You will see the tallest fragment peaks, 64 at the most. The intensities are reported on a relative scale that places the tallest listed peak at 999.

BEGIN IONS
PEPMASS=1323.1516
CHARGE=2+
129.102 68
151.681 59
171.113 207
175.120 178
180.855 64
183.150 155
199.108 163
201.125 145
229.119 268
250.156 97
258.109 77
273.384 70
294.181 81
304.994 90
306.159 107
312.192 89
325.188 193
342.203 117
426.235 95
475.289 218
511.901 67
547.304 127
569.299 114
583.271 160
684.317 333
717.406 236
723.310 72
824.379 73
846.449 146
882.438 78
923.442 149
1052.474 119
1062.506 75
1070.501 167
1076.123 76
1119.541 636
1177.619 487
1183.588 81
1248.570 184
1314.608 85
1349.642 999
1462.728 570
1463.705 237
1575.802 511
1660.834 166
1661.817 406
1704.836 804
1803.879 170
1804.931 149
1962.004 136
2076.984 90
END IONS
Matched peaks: 175.120 y1; 306.159 y2; 547.304 y4; 717.406 y6; 846.449 y7; 1062.506 y9; 1119.541 y10; 1248.570 y11; 1349.642 y12; 1462.728 y13; 1575.802 y14; 1704.836 y15; 1962.004 y18; 2076.984 y19; 199.108 b2; 312.192 b3; 426.235 b4; 569.299 b5; 684.317 b6; 1070.501 b10; 1183.588 b11; 294.181 b3-H2O; 824.379 b8-H2O; 923.442 b9-H2O; 1052.474 b10-H2O; 171.113 a2; 201.125 internal TV; 229.119 internal VE; 258.109 internal NE[+14.0157]; 325.188 internal PIN; 342.203 internal VEI; 583.271 internal PINE[+14.0157]D
Proposed peptide: TPINE[+14.0157]DGTVEIITEGSEEGLQIMR, probable, 85% / another sequence or form, unlikely, 15%
Modifications: methylation on E5 | Chemical formula: C111H185N29O43S | Backbone bonds with an ion: 17 of 23 | Protein: Threonine--tRNA ligase 1 (thrS, P18255) | Position in protein: 52-75 | Protein's organism: Bacillus subtilis | Measured neutral mass: 2644.289 Da

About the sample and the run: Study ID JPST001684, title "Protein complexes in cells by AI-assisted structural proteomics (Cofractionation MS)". The sample was prepared from Bacillus subtilis subsp. subtilis str. 168. Experimental condition: strain: 168. The protease here was trypsin. Measured on Q Exactive.